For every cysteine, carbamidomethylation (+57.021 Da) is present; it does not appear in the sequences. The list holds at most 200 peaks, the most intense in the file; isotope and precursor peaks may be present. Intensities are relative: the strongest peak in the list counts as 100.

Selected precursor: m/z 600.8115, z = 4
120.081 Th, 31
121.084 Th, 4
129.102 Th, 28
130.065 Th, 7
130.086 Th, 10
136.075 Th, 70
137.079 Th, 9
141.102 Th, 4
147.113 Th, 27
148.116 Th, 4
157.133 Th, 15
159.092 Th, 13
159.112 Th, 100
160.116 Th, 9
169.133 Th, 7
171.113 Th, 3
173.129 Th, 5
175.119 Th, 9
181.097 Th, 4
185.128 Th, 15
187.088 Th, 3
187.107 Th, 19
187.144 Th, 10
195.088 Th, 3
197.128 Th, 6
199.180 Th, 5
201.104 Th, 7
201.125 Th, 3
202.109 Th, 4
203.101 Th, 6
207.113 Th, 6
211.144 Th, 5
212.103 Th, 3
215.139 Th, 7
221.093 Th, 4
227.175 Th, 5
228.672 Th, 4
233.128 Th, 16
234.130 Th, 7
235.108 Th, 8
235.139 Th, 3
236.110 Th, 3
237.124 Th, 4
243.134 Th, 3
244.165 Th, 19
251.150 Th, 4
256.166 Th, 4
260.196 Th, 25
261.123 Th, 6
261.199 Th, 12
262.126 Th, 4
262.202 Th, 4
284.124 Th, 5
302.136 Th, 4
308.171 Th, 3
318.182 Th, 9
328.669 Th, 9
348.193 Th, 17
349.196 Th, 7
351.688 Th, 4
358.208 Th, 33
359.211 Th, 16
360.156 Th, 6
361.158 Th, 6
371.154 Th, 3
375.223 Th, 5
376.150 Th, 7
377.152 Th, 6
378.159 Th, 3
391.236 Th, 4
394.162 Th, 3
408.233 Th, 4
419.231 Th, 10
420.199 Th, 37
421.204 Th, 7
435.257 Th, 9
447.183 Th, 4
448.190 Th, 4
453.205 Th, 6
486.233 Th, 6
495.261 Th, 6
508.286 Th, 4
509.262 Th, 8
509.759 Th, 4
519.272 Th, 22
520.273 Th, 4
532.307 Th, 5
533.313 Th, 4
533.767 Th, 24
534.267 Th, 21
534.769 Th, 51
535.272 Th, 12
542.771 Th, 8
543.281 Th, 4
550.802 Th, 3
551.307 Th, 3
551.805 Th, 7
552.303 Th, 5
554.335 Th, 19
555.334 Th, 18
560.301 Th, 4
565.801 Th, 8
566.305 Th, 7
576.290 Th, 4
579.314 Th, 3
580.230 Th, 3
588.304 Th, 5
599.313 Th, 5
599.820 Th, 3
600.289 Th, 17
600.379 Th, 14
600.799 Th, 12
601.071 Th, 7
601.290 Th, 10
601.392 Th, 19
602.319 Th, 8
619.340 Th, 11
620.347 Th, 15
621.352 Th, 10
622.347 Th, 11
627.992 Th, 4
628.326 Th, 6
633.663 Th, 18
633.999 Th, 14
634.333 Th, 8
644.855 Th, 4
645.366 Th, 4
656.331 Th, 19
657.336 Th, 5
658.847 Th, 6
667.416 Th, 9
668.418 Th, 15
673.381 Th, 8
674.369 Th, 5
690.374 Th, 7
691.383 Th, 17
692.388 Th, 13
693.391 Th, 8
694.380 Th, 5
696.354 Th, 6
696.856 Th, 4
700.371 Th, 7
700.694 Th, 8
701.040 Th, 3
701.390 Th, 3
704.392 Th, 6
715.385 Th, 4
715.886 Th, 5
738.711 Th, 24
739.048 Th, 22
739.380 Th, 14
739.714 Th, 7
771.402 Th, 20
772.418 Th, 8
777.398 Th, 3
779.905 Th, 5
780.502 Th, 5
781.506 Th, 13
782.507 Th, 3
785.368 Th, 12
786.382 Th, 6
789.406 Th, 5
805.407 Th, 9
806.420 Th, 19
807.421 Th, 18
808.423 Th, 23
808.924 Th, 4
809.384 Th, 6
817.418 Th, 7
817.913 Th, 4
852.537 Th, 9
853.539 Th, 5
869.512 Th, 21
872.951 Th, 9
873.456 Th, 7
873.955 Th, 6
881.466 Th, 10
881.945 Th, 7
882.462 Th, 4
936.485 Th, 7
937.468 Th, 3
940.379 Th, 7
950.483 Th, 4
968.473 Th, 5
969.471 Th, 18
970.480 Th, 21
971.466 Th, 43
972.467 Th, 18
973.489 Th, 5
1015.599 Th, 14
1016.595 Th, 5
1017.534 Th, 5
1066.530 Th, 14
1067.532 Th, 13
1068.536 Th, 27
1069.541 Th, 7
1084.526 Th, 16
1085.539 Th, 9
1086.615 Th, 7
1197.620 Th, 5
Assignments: a2 (159.112), y8 (971.466), y4 (420.199), y19(3+) (738.711), y9-18(2+) (533.767), b14(2+) (808.423), y19(3+) M+1 (739.048), y5 (519.272), y9-18(2+) M+1 (534.267), y6 (656.331), b2 (187.107), y8 M+1 (972.467), y16(3+) (633.663), y9 (1084.526), y16(3+) M+1 (633.999), y19(3+) M+2 (739.380), y9-18 (1066.530), y9-18 M+1 (1067.532), imm(W) (159.092), y7 (785.368), y15(2+) (881.466), y9 M+1 (1085.539), b15(2+) (872.951), y1 (175.119), y6(2+) (328.669), a2 M+1 (160.116), y9(2+) (542.771), y16(3+) M+2 (634.333), y14(2+) (817.418), y4 M+1 (421.204), b15(2+) M+1 (873.456), y19(3+) M+3 (739.714), y18(3+) (700.371), y8(2+) (486.233), b12(2+) (658.847), b16(3+) M+1 (628.326), b15(2+) M+2 (873.955), y12(2+) (696.354), y10 (1197.620), b3-18 (284.124), y6 M+1 (657.336), b13(2+) M+1 (715.886), y14(2+) M+1 (817.913), b3 (302.136), b16(3+) (627.992), internal IHKE (508.286), y12(2+) M+1 (696.856), b14(2+) M+1 (808.924), b13(2+) (715.385), y5 M+1 (520.273), internal LGH (308.171), b4-18 (371.154)
Proposed peptide: SVDSIHKELGHILWEHVGMGR
Assignment confidence: very strong
Chemical formula: C106H166N32O30S; Theoretical neutral mass: 2399.2168 Da; Mass error: +0.0 ppm; Explained intensity: 33%; Cleavages seen: 14 of 20; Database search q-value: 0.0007

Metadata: Proteolysis was carried out with trypsin. Spectra were acquired by HCD fragmentation; the instrument was Q Exactive HF.